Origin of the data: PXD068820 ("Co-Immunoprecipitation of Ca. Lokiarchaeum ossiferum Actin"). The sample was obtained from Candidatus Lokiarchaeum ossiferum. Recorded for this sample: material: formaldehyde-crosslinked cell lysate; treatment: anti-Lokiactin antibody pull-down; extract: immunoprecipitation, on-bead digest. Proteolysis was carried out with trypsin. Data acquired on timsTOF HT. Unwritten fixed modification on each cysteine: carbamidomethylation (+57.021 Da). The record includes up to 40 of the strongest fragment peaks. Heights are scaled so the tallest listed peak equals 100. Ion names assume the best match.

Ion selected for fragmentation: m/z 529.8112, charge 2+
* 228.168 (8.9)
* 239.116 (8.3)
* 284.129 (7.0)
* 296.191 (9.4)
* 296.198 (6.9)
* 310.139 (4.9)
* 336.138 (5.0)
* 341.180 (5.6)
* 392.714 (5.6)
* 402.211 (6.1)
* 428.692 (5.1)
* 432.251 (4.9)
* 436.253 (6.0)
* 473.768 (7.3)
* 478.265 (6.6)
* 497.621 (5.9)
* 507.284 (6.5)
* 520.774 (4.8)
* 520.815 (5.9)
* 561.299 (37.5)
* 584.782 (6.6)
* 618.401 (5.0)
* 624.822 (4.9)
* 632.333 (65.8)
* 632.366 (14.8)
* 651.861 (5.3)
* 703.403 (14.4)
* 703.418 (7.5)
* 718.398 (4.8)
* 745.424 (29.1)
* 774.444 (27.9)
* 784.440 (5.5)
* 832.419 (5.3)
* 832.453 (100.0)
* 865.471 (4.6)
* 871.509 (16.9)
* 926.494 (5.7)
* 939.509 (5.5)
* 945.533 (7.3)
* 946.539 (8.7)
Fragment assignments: 561.30 is y5, 632.33 is y6, 745.42 is y7, 832.45 is y8, 945.53 is y9, 296.20 is b3-H2O, 520.82 is p-H2O(2+), 946.54 is y9 M+1
Peptide call: LISIAGSLER
Estimated probability: 99%
Could also be: -
PTMs: none
Formula: C46H83N13O15
Explained intensity: 52%
Bonds covered: 5 of 9
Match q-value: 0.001
Protein match: Nop domain-containing protein (NEF87_002250, A0ABY6HRD7)
Neutral mass: 1057.608 Da
Order not fixed by the main ion series: G6-R10